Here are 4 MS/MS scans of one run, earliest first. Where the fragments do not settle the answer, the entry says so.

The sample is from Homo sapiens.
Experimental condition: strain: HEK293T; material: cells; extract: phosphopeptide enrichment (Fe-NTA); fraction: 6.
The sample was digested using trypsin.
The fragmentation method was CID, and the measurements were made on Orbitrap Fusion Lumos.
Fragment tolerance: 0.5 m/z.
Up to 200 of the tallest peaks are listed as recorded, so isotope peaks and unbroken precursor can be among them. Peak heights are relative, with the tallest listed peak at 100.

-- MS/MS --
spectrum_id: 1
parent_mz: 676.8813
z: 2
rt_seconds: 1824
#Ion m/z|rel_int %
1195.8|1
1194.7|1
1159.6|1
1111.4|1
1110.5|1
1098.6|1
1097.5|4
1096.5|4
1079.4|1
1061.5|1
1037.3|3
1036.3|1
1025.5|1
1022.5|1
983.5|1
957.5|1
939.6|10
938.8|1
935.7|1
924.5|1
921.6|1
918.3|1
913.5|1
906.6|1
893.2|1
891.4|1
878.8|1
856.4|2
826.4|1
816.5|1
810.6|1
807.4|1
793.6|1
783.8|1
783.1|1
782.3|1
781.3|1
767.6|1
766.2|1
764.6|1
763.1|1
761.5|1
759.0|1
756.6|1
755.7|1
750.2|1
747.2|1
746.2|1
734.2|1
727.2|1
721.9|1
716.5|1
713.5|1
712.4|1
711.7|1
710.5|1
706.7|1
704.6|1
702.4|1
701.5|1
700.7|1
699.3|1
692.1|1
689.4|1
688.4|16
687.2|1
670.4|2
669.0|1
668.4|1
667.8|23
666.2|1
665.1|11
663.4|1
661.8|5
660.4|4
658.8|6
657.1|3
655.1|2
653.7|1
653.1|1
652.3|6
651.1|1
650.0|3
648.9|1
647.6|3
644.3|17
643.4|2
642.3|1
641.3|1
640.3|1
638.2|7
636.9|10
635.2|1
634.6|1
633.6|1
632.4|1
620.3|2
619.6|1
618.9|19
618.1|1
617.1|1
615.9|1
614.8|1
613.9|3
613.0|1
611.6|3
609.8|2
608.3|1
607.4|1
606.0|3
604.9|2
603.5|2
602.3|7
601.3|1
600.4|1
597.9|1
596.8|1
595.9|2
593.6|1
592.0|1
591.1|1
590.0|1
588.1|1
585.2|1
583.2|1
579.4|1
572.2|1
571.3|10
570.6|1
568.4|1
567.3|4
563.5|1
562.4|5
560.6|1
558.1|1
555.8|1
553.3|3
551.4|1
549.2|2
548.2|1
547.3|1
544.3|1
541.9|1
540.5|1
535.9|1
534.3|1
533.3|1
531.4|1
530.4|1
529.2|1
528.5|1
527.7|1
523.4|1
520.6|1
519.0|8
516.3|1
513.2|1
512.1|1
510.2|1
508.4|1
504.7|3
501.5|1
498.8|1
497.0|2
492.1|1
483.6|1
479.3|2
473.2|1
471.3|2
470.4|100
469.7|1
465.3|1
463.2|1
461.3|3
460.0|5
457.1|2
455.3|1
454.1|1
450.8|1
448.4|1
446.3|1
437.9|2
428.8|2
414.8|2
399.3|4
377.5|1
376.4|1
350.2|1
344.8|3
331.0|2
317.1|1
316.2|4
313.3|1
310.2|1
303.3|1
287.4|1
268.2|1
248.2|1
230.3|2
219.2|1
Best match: (+229.16)-TK(+229.16)PATPS(+79.97)L
ID confidence: likely, 70%
Lower-ranked matches: (+229.16)-TK(+229.16)PAT(+79.97)PSL (unlikely, 30%)
Marked peaks, taking the likeliest candidate:
y5-H3PO4	470.4
precursor-H2O(2+)	667.8
b2	688.4
y6	665.1
b5-H2O	939.6
b7-H3PO4(2+)	562.4
y4-H3PO4	399.3
y6-H3PO4	567.3
a2	660.4
b1	331.0
y5-H3PO4 isotope	471.3
y6 isotope	666.2
b2 isotope	689.4
y6-H3PO4 isotope	568.4

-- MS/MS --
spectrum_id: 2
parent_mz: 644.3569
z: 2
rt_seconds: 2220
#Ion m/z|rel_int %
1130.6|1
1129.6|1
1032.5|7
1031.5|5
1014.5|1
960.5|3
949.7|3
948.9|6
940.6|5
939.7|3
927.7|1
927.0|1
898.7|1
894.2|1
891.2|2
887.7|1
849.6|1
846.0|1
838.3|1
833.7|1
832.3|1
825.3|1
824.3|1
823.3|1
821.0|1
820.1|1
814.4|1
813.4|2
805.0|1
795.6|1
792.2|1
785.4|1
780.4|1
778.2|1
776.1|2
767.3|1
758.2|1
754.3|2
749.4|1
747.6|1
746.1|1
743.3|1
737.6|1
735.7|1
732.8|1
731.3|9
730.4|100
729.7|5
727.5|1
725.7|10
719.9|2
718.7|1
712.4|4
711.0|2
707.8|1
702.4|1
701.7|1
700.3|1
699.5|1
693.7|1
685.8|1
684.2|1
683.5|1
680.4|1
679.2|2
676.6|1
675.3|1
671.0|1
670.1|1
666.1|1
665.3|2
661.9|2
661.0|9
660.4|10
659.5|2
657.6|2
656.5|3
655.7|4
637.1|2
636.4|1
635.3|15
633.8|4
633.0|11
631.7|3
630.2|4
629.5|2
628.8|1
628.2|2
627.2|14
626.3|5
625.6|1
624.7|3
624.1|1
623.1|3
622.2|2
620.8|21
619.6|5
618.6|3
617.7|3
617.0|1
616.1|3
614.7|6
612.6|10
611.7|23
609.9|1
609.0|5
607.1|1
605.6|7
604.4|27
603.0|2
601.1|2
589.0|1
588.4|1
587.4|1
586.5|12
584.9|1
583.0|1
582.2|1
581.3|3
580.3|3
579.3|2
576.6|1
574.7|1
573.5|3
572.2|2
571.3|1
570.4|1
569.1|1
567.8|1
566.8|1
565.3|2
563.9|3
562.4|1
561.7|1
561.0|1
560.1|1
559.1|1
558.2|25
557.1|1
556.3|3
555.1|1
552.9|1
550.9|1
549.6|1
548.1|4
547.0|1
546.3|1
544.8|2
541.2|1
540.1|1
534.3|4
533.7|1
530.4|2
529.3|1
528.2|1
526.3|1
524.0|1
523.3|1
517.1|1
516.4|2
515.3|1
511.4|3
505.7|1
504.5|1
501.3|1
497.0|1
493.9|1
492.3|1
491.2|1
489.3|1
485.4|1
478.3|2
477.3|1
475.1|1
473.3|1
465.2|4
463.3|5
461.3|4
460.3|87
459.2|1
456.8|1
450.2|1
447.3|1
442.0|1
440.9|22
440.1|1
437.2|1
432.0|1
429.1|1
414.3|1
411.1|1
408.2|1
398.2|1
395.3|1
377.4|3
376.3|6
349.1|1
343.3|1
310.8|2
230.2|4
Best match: (+229.16)-FT(+79.97)PVASK(+229.16)
ID confidence: confident, 99%
Marked peaks:
y5	730.4
b2-H3PO4	460.3
b2	558.2
precursor-H2O(2+)	635.3
a3	627.2
y5 isotope	731.3
y1	376.3
y2	463.3
y3	534.3
b2-H3PO4 isotope	461.3
y5-H2O	712.4
b2 isotope	559.1

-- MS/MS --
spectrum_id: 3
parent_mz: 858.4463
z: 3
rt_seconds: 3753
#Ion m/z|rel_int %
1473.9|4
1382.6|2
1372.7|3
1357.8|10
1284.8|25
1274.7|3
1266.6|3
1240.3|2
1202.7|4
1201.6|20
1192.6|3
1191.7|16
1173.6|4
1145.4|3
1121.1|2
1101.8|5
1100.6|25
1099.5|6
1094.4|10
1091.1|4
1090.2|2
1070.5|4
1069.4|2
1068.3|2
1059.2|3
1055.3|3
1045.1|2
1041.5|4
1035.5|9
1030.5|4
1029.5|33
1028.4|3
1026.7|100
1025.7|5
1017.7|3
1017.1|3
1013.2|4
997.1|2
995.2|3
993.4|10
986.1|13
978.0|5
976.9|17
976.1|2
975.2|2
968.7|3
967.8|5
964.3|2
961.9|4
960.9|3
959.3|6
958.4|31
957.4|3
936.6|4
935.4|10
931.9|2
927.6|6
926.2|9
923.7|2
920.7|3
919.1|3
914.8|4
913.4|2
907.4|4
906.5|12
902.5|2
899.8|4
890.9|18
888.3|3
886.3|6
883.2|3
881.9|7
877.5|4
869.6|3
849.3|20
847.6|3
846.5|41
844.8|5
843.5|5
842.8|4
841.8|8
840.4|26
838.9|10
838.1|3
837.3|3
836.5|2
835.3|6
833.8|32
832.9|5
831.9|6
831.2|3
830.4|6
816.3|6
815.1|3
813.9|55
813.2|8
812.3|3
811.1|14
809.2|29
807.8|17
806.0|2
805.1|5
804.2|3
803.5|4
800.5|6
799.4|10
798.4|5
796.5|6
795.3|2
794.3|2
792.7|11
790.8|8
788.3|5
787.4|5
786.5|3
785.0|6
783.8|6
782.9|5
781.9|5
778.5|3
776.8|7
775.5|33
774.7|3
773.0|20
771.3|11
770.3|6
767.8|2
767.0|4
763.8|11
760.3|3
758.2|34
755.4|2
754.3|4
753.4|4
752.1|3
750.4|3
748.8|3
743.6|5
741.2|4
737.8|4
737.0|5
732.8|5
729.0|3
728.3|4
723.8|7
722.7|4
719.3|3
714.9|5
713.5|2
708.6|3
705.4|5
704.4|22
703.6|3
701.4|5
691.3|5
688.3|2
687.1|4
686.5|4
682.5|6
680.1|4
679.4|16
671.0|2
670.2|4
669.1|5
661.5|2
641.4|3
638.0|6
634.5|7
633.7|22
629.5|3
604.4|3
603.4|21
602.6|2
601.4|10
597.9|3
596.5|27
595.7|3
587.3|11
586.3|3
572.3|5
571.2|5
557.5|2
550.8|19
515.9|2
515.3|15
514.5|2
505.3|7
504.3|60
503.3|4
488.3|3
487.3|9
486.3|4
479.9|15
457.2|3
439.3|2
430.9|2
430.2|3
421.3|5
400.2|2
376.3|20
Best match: (+229.16)-VASVDSAVAATT(+79.97)PTSMATVQK(+229.16)
ID confidence: probable, 95%
Marked peaks:
b19-H2O(2+)	1026.7
y2	504.3
b9	1029.5
y5	775.5
b8	958.4
y9(2+)	596.5
b10	1100.6
y4	704.4
y3	603.4
y1	376.3
y12(2+)	773.0
b11	1201.6
b10(2+)	550.8
b16-H2O(2+)	890.9
b18-H2O(2+)	976.9
y9	1191.7
b9(2+)	515.3
b8(2+)	479.9
y6	906.5
y12-H2O(2+)	763.8
b11(2+)	601.4
y7	993.4
b17(2+)	935.4
y13-H2O(2+)	799.4
y8	1094.4
b3	487.3
y2 isotope	505.3
b8 isotope	959.3
b5	701.4
y4 isotope	705.4
y6 isotope	907.4
b11 isotope	1202.7
b9 isotope	1030.5
y3 isotope	604.4
y10	1372.7
y9 isotope	1192.6
b3 isotope	488.3
b2	400.2
b12	1382.6

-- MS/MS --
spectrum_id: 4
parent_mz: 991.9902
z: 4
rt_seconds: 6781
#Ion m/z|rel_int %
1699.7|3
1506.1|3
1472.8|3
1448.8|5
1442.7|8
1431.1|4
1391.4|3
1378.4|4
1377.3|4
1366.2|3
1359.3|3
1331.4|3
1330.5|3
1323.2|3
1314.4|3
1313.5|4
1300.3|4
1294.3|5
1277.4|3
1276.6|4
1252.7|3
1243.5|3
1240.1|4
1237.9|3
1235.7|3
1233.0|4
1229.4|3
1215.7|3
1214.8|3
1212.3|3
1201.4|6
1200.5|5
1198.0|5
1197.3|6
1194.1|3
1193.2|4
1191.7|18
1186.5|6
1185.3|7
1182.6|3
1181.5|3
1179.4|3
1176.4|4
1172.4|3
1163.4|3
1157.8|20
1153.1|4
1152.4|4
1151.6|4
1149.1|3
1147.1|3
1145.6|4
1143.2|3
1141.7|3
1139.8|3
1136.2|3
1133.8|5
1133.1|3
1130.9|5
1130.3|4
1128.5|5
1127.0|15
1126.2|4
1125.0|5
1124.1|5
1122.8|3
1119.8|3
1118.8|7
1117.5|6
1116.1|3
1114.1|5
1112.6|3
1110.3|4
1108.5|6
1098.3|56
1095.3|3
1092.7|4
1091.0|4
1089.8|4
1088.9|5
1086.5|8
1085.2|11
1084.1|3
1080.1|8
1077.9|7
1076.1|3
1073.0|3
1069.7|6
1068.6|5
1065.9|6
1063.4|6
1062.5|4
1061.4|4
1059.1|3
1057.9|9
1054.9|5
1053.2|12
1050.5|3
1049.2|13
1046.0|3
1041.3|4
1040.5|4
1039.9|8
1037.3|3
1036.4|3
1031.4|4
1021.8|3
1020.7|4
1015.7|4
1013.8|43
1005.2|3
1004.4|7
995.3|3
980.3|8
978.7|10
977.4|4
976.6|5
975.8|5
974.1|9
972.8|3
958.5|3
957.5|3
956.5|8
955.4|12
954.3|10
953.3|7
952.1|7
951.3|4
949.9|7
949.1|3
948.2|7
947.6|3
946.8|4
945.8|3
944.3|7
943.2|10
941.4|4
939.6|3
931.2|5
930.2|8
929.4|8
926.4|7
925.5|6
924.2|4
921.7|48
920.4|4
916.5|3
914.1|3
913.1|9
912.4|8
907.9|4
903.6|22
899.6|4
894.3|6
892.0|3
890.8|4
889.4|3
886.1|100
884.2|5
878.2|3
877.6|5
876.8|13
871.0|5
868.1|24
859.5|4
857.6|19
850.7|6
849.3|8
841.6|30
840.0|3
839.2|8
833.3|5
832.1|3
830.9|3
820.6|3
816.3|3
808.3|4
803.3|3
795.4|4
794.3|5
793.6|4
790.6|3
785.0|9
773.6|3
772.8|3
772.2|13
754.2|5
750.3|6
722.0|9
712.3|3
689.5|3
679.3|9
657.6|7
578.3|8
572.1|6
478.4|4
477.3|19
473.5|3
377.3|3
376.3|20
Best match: (+229.16)-ENVSILAEDLEGS(+79.97)LASSVAGPNSESMIFETTTK(+229.16)
ID confidence: possible, 50%
Lower-ranked matches: (+229.16)-ENVSILAEDLEGSLASSVAGPNS(+79.97)ESMIFETTTK(+229.16) (unlikely, 20%); (+229.16)-ENVSILAEDLEGSLASSVAGPNSES(+79.97)MIFETTTK(+229.16) (unlikely, 15%); (+229.16)-ENVSILAEDLEGSLASS(+79.97)VAGPNSESMIFETTTK(+229.16) (unlikely, 5%)
Marked peaks, taking the likeliest candidate:
y14(2+)	886.1
b19(2+)	1098.3
y15(2+)	921.7
b14-H3PO4(2+)	841.6
y1	376.3
y2	477.3
y13(2+)	857.6
b20(2+)	1127.0
b19-H3PO4(2+) or y18-H2O(2+)	1049.2
y6	955.4
b13-H3PO4(2+)	785.0
y4	679.3
y18(2+)	1057.9
b11(2+)	722.0
b11	1442.7
y3	578.3
b3	572.1
b9	1200.5
y2 isotope	478.4
y1 isotope	377.3